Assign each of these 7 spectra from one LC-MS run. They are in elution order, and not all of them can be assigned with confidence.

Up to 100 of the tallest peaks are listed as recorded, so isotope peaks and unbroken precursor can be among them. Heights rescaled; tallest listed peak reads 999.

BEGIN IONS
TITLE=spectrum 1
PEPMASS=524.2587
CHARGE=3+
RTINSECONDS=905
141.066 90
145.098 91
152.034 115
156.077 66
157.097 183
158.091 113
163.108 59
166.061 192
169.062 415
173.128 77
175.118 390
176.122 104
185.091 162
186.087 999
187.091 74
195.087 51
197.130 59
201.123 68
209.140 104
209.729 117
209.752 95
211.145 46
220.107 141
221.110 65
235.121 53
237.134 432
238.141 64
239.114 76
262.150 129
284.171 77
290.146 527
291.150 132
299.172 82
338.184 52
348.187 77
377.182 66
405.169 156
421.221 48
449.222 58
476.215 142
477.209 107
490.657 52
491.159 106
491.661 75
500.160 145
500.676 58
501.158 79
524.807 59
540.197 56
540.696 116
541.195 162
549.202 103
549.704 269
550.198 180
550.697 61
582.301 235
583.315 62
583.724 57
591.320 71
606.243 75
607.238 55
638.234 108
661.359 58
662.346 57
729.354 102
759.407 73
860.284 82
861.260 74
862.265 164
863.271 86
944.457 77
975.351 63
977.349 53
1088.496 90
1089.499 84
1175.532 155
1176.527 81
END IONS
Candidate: no peptide assigned
Measured neutral mass: 1569.754 Da

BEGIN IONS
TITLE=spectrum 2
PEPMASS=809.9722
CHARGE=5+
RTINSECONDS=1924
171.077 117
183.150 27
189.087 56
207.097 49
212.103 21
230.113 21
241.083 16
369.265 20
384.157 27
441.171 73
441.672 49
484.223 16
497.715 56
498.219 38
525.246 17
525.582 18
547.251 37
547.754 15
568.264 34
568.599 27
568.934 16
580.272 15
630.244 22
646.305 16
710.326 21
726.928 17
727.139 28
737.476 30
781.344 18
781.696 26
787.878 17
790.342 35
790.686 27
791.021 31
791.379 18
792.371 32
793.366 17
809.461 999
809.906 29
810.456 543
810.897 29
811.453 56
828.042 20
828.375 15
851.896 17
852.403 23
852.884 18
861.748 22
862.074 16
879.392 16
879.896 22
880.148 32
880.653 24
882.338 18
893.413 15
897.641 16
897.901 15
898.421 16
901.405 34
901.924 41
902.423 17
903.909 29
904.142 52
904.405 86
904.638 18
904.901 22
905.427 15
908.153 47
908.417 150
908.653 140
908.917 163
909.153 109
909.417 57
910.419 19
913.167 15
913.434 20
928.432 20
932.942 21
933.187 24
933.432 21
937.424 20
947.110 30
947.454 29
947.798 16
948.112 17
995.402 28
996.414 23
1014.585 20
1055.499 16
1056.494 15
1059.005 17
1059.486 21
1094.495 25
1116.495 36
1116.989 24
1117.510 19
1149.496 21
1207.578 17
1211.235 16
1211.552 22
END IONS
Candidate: QES[Dehydrated]SESHNIVITEHEVAQDDHLTQQYNEDRNPIST
Est. probability: 5%
Could also be: QESSES[Dehydrated]HNIVITEHEVAQDDHLTQQYNEDRNPIST, 5%; QESS[Dehydrated]ESHNIVITEHEVAQDDHLTQQYNEDRNPIST, 5%; QESSE[Dehydrated]SHNIVITEHEVAQDDHLTQQYNEDRNPIST, 5%
Same sequence; the site is what is uncertain.
Measured neutral mass: 4044.825 Da
Peak assignments for the first candidate: [(908.917, "y15²⁺+i"), (908.417, "y15²⁺"), (441.171, "b8²⁺"), (909.417, "y15²⁺+2i"), (189.087, "y2-H2O"), (497.715, "b9²⁺"), (207.097, "y2"), (441.672, "b8²⁺+i"), (498.219, "b9²⁺+i"), (547.251, "b10²⁺"), (901.405, "b16²⁺"), (568.264, "b15³⁺"), (568.599, "b15³⁺+i"), (384.157, "b7²⁺"), (852.403, "b15²⁺+i"), (1211.552, "y31³⁺"), (630.244, "b6"), (710.326, "b13-NH3²⁺"), (230.113, "a2"), (928.432, "b17-NH3²⁺"), (913.434, "y8-H2O"), (525.582, "b14³⁺+i"), (851.896, "b15²⁺"), (525.246, "b14³⁺"), (568.934, "b15³⁺+2i"), (241.083, "b2-NH3"), (547.754, "b10²⁺+i")]

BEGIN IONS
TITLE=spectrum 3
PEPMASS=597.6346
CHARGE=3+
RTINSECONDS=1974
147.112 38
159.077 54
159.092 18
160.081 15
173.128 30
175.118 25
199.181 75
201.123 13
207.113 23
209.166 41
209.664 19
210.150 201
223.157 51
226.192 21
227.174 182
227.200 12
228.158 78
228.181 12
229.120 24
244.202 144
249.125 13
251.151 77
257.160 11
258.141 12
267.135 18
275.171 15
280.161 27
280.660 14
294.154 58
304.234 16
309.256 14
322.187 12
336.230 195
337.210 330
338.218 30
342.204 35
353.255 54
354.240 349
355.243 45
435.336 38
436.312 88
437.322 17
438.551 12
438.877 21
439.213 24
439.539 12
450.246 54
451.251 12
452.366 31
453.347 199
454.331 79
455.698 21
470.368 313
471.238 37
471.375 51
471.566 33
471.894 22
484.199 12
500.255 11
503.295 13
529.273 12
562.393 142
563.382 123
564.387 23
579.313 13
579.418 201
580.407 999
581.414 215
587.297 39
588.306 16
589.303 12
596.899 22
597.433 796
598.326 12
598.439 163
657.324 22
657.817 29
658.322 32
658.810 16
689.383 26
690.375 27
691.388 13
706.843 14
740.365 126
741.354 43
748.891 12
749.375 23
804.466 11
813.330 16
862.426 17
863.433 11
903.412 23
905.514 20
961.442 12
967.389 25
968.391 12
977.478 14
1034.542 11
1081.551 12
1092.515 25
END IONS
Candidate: HLAQHLNN[Deamidated]DRNPLFT
Est. probability: 30%
Could also be: HLAQHLN[Deamidated]NDRNPLFT, 25%; HLAQHLNNDRN[Deamidated]PLFT, 20%
Same sequence; the site is what is uncertain.
Measured neutral mass: 1789.882 Da
Peak assignments for the first candidate: [(251.151, "b2"), (294.154, "b5²⁺"), (450.246, "b4"), (223.157, "a2"), (587.297, "b5"), (658.322, "b11²⁺+i"), (657.817, "b11²⁺"), (267.135, "y2"), (862.426, "y7"), (588.306, "b5+i"), (977.478, "y8"), (249.125, "y2-H2O"), (451.251, "b4+i"), (322.187, "b3"), (863.433, "y7+i")]

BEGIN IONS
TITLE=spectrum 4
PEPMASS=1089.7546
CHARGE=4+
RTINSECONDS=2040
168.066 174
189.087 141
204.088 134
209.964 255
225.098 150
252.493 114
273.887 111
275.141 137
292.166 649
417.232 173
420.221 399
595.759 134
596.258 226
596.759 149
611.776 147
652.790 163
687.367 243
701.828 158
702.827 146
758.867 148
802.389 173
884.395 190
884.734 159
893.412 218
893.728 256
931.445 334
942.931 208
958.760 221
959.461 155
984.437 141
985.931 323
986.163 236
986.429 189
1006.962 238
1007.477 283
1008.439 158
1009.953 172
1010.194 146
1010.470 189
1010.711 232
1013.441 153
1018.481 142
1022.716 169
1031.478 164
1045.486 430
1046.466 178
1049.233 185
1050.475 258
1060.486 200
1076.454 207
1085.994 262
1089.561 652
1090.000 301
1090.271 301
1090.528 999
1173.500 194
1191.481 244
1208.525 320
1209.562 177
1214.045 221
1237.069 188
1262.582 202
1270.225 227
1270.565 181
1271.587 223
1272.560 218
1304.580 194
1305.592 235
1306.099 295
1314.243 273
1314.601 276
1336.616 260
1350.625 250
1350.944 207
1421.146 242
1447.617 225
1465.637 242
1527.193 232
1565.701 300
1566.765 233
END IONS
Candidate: YKQESSESHN[Deamidated]IVITEHEVAQDDHLTQQYNEDRNPIST
Est. probability: 75%
Could also be: YKQ[Deamidated]ESSESHNIVITEHEVAQDDHLTQQYNEDRNPIST, 10%
Same sequence; the site is what is uncertain.
Measured neutral mass: 4354.989 Da
Peak assignments for the first candidate: [(292.166, "b2"), (1045.486, "y9"), (420.221, "b3"), (931.445, "y8"), (1565.701, "y13"), (1306.099, "y22²⁺+i"), (1007.477, "b26³⁺"), (1336.616, "y11"), (1191.481, "b10"), (687.367, "y6"), (1006.962, "b17²⁺"), (1305.592, "y22²⁺"), (596.258, "b10²⁺"), (1447.617, "y12-NH3"), (893.412, "b23³⁺"), (1076.454, "b9"), (1262.582, "b22-NH3²⁺"), (1304.580, "b11"), (1173.500, "b10-H2O"), (1237.069, "y21²⁺"), (802.389, "y7"), (417.232, "y4"), (652.790, "b11²⁺"), (225.098, "SH internal"), (596.759, "b10²⁺+i"), (758.867, "b13²⁺"), (189.087, "y2-H2O"), (275.141, "b4²⁺")]

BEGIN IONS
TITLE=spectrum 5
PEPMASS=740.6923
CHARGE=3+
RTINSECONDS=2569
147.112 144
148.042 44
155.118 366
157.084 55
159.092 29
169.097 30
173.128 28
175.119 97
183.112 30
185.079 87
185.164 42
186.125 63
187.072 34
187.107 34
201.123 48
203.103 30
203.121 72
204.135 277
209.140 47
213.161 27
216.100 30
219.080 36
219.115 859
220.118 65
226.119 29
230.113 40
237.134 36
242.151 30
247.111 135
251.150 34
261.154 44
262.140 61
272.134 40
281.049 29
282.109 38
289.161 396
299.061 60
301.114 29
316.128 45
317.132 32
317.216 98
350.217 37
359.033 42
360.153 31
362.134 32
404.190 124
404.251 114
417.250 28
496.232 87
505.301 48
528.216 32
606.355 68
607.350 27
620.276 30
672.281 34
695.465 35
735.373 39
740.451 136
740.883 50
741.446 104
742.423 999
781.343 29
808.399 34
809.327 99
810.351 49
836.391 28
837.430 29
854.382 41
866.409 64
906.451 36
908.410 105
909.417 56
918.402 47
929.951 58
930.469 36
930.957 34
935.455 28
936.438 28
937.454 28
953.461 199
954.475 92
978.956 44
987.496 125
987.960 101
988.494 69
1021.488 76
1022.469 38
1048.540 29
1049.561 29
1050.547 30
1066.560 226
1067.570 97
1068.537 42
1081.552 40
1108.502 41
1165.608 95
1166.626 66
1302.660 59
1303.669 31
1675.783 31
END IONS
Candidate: M[Oxidation]VN[Deamidated]GQEELHVISMETTSIGK
Est. probability: 95%
Could also be: none
Elemental formula: C92H154N24O35S2
Theoretical neutral mass: 2219.0450 Da
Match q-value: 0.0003
Measured neutral mass: 2219.055 Da
Peak assignments: [(219.115, "a2"), (204.135, "y2"), (1066.560, "y10"), (953.461, "y9"), (147.112, "y1"), (247.111, "b2"), (987.496, "y18²⁺"), (404.251, "y4"), (317.216, "y3"), (1067.570, "y10+i"), (1165.608, "y11"), (606.355, "y6"), (220.118, "a2+i"), (186.125, "y2-H2O"), (1302.660, "y12"), (929.951, "y17²⁺"), (505.301, "y5"), (918.402, "b8"), (978.956, "y18-NH3²⁺"), (350.217, "LHV internal"), (187.107, "y2-NH3"), (528.216, "b9²⁺"), (362.134, "b3"), (1303.669, "y12+i"), (183.112, "b2-CH4SO"), (1048.540, "y10-H2O"), (301.114, "N[Deamidated]GQ internal"), (837.430, "y15²⁺"), (936.438, "y9-NH3"), (935.455, "y9-H2O")]

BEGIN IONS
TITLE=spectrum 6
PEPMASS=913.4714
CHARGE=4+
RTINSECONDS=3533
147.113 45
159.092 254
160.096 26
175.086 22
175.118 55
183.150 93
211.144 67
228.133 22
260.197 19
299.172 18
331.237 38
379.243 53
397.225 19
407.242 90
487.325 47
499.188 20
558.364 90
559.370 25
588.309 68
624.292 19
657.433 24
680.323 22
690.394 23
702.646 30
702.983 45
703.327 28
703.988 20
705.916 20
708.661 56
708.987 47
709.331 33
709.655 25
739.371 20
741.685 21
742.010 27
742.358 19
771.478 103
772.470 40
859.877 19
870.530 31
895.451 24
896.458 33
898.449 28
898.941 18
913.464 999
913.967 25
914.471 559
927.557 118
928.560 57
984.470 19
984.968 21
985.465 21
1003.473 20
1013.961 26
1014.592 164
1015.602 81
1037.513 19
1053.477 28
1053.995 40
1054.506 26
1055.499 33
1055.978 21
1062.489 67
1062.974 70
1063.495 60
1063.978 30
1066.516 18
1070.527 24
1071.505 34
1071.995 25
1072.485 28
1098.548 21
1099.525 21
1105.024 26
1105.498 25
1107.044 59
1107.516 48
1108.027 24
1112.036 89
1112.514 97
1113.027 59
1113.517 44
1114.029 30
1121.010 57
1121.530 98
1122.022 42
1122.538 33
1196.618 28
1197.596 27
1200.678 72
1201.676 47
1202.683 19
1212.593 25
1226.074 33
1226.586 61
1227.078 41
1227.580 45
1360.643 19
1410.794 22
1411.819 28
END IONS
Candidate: LGVHPTSC[Propionamide]HGWIIGEHGDSSVPLWSGVNVAGVALK
Est. probability: 65%
Could also be: none
Measured neutral mass: 3649.856 Da
Peak assignments: [(159.092, "immonium W"), (1014.592, "y11"), (927.557, "y10"), (771.478, "y8"), (183.150, "PL-CO internal"), (407.242, "b4"), (558.364, "y6"), (1112.036, "b21-H2O²⁺"), (1015.602, "y11+i"), (1200.678, "y12"), (1062.489, "b20-H2O²⁺"), (211.144, "PL internal"), (1226.586, "b23²⁺+i"), (928.560, "y10+i"), (1121.010, "b21²⁺"), (379.243, "a4"), (487.325, "y5"), (1201.676, "y12+i"), (1227.580, "b23²⁺+3i"), (147.113, "y1"), (1227.078, "b23²⁺+2i"), (331.237, "y3"), (1071.505, "b20²⁺"), (1055.499, "b30³⁺"), (1226.074, "b23²⁺"), (870.530, "y9"), (898.449, "b16²⁺"), (160.096, "immonium W+i"), (559.370, "y6+i"), (657.433, "y7"), (228.133, "VAG internal"), (680.323, "b12²⁺"), (1410.794, "y14"), (984.968, "b18²⁺+i"), (985.465, "b18²⁺+2i"), (1003.473, "b9"), (705.916, "y14²⁺"), (397.225, "PLW internal"), (260.197, "y2"), (984.470, "b18²⁺"), (1202.683, "y12+2i"), (299.172, "AGVA internal")]

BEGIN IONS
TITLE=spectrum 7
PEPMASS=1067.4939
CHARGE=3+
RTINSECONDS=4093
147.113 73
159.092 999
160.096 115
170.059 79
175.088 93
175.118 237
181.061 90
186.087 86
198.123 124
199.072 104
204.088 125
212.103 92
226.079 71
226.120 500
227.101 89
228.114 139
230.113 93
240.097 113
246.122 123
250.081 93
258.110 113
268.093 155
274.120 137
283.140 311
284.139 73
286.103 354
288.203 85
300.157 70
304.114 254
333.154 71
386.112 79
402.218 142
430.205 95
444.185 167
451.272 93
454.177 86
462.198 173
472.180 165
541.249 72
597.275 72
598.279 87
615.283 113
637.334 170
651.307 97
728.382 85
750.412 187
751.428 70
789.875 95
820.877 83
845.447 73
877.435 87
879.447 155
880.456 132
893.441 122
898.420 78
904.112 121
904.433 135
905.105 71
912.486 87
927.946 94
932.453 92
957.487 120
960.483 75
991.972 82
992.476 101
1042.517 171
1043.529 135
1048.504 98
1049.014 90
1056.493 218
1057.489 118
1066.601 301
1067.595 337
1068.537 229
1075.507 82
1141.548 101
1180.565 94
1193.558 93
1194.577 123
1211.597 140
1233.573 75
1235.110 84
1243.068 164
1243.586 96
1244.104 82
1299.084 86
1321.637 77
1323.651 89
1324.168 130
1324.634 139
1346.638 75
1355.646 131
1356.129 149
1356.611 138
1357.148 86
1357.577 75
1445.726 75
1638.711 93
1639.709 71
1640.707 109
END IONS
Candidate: ESSWPQGFGQ[Deamidated]LTQLGM[Oxidation]EQHYELGEYIR
Est. probability: 80%
Could also be: ESSWPQGFGQLTQLGM[Oxidation]EQHYELGEYIR via the M+1 peak, 5%; ESSWPQGFGQ[Deamidated]LTQLGMEQH[Oxidation]YELGEYIR, 5%
Measured neutral mass: 3199.460 Da
Peak assignments for the first candidate: [(159.092, "immonium W"), (286.103, "b3-H2O"), (283.140, "PQG internal"), (304.114, "b3"), (175.118, "y1"), (750.412, "y6"), (1042.517, "y8"), (637.334, "y5"), (472.180, "b4-H2O"), (879.447, "y7"), (1356.129, "y23²⁺"), (1043.529, "y8+i"), (880.456, "y7+i"), (160.096, "immonium W+i"), (1640.707, "y13"), (199.072, "b2-H2O"), (992.476, "y16²⁺+i"), (1141.548, "y19²⁺"), (1048.504, "y17²⁺"), (1243.586, "y21²⁺"), (430.205, "PQGF internal"), (451.272, "y3"), (932.453, "y15-H2O²⁺"), (1049.014, "y17²⁺+i"), (1299.084, "y22-NH3²⁺"), (288.203, "y2"), (820.877, "y13²⁺"), (991.972, "y16²⁺"), (333.154, "QGF internal"), (300.157, "GQ[Deamidated]L internal")]

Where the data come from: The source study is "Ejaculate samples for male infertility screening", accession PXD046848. The analysed material came from Homo sapiens. The study compares the proteome of whole ejaculate with the proteomes of seminal plasma and spermatozoa separated from the same ejaculate. The aim is to judge whether ejaculate can serve as a simple specimen for protein markers of male fertility. Semen came from three healthy normozoospermic fertile donors; each fraction was measured by label-free shotgun proteomics with technical replicate injections. Recorded for this sample: material: whole ejaculate; clinical group: healthy normozoospermic fertile. For digestion, trypsin was used. What were the spectra measured on? Q Exactive HF.